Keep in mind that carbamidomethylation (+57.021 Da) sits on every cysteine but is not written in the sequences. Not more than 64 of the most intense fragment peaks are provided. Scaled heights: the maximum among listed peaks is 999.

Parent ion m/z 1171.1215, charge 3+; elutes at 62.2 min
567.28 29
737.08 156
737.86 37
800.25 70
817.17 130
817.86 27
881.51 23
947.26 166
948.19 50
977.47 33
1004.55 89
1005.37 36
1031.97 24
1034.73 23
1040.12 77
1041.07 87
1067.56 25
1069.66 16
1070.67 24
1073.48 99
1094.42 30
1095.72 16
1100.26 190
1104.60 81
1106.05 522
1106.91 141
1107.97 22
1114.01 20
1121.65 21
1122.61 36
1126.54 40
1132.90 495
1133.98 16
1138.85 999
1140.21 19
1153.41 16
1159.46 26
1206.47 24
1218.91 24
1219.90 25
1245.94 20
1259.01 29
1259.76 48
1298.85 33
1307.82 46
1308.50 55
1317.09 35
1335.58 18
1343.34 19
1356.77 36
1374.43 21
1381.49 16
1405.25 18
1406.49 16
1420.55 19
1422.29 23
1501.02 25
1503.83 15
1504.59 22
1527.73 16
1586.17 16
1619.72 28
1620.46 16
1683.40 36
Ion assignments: 977.47 y9; 567.28 y10²⁺; 817.17 y14²⁺; 881.51 y15²⁺; 947.26 y16²⁺; 1004.55 y17²⁺; 1040.12 y18²⁺; 1104.60 y19²⁺; 1356.77 y23²⁺; 1106.05 y28³⁺; 800.25 b7; 1504.59 b13; 1619.72 b14; 1683.40 b29²⁺; 1073.48 y28-H3PO4³⁺; 1206.47 b11-H3PO4; 1335.58 b12-H3PO4; 1218.91 b21-H3PO4²⁺; 1259.01 b21-H2O²⁺; 737.08 y13²⁺ or y19³⁺; 1138.85 precursor-H3PO4³⁺
Candidate: VPTEEEDGS(+79.97)S(+79.97)LEADMECPNQRPTESSDVDK
Conf.: fair, 75%
Alternative assignments: VPT(+79.97)EEEDGSS(+79.97)LEADMECPNQRPTESSDVDK, speculative, 10%
Observed mass: 3510.343 Da

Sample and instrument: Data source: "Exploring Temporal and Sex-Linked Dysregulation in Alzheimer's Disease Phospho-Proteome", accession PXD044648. Sampled organism(s): Mus musculus. Global hippocampal phosphoproteome profiling of the 5XFAD familial Alzheimer's disease mouse model versus wild-type mice across three ages (three, six and nine months) with equal numbers of males and females. These runs belong to the nine-month time point. Recorded for this sample: material: hippocampus; time: 9 months of age; extract: TiO2-enriched phosphopeptides. Digestion protease: trypsin. How were the spectra acquired? On LTQ Orbitrap Elite, using CID. Expect fragment mass errors of up to 0.5 m/z.